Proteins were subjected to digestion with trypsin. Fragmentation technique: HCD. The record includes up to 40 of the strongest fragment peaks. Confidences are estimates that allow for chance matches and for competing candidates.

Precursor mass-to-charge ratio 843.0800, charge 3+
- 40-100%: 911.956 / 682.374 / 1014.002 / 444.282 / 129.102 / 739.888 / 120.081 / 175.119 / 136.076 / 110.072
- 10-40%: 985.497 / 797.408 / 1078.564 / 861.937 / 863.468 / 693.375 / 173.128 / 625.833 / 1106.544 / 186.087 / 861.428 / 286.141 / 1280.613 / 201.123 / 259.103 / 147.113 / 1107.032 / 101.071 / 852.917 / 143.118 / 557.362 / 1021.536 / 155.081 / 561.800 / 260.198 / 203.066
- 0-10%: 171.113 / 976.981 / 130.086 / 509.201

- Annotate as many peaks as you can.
  101.071 [immonium Q]; 120.081 [immonium F]; 136.076 [immonium Y]; 173.128 [a2]; 175.119 [y1]; 186.087 [internal GQ]; 201.123 [b2]; 203.066 [internal SD]; 561.800 [y11++]; 625.833 [y12++]; 682.374 [y13++]; 739.888 [y14++]; 797.408 [y15++]; 852.917 [y16-NH3++]; 861.428 [y16++]; 911.956 [y17++]; 976.981 [y18-NH3++]; 985.497 [y18++]; 1014.002 [y19++]; 1106.544 [y21++]

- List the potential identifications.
  LSDGQGFTQDDIQAGRVTYGATAR (confidence 99%)